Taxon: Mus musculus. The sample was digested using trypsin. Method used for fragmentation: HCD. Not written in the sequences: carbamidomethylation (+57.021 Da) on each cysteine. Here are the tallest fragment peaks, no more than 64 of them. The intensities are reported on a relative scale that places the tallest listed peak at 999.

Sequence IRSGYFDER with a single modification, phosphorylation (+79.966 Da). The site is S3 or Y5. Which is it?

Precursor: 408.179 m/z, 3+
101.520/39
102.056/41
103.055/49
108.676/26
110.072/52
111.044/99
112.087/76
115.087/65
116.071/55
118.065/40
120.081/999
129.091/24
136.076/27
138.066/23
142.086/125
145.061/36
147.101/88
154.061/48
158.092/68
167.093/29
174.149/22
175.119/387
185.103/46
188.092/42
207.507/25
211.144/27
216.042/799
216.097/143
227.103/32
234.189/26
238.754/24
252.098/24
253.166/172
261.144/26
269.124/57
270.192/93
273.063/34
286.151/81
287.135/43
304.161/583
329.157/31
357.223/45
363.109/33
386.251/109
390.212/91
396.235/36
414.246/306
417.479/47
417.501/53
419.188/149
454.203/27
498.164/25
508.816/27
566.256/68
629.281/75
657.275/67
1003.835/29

When tested against b3 at 357.223 and b4 at 414.246, the placement at Y5 holds and the placement at S3 does not. The peptide is IRSGY[Phospho]FDER; the site is Y5.

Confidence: 0.99
Matched peaks: y1 at 175.119, y2 at 304.161, y3 at 419.188, y4 at 566.256, b2 at 270.192, b3 at 357.223, b4 at 414.246, b5 at 657.275, y1-17 at 158.092, y2-18 at 286.151, y2-17 at 287.135, b2-17 at 253.166, b4-18 at 396.235, a4 at 386.251, a5 at 629.281, int(SG) at 145.061, immonium E at 102.056, immonium R-17 at 112.087, immonium F at 120.081, immonium Y at 136.076, immonium Y(ph) at 216.042